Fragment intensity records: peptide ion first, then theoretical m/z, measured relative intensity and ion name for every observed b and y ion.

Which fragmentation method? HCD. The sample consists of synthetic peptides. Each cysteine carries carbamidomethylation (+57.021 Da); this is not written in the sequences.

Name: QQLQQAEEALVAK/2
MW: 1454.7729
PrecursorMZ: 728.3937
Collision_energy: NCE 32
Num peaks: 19
147.113 420 y1
218.150 999 y2
257.124 669 b2
317.218 549 y3
370.208 410 b3
430.302 190 y4
498.267 110 b4
501.340 250 y5
543.793 40 y10++
626.326 60 b5
630.382 170 y6
697.363 40 b6
759.425 240 y7
826.405 30 b7
830.462 589 y8
958.520 370 y9
1026.485 90 b9
1086.579 230 y10
1199.663 280 y11

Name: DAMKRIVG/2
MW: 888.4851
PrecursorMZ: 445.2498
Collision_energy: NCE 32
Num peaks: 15
175.108 110 y2
187.071 330 b2
286.698 90 y5++
301.658 140 b5++
318.112 10 b3
352.218 380 y6++
358.200 60 b6++
387.736 440 y7++
407.734 60 b7++
444.293 350 y4
572.388 999 y5
602.308 120 b5
703.428 849 y6
715.392 60 b6
774.465 50 y7

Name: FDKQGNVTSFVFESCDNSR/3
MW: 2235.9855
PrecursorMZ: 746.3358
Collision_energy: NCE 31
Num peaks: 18
175.119 100 y1
262.151 40 y2
263.103 30 b2
376.194 170 y3
445.722 40 b8++
491.221 130 y4
507.701 40 y8++
562.772 30 b10++
651.252 270 y5
690.321 90 b6
738.284 759 y6
789.389 100 b7
867.326 569 y7
977.469 50 b9
1014.395 999 y8
1113.463 190 y9
1124.537 100 b10
1223.605 50 b11

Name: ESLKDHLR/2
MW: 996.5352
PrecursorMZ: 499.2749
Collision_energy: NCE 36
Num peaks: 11
175.119 999 y1
217.082 80 b2
288.203 110 y2
334.696 160 y5++
391.238 100 y6++
425.262 649 y3
434.754 130 y7++
540.289 649 y4
668.384 470 y5
781.468 120 y6
868.500 40 y7

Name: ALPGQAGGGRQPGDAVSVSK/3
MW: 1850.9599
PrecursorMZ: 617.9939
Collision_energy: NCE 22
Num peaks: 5
185.128 166 b2
657.842 166 y14++
693.360 166 y15++
785.900 111 y17++
834.427 999 y18++

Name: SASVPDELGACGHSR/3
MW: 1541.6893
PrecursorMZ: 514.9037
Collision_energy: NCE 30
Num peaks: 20
159.076 170 b2
175.119 30 y1
246.108 150 b3
262.151 30 y2
372.664 30 y7++
399.210 20 y3
429.206 30 y8++
456.231 60 y4
493.727 60 y9++
551.241 70 y10++
599.767 999 y11++
616.262 100 y5
649.301 30 y12++
687.299 70 y6
692.817 20 y13++
744.321 360 y7
857.405 130 y8
986.447 80 y9
1101.474 70 y10
1198.527 40 y11

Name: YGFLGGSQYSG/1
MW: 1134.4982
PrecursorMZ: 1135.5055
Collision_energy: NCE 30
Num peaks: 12
163.071 70 y2
221.092 250 b2
326.135 260 y3
368.160 999 b3
481.245 140 b4
538.266 80 b5
595.287 130 b6
655.268 110 y7
682.320 140 b7
768.352 100 y8
810.378 280 b8
973.441 110 b9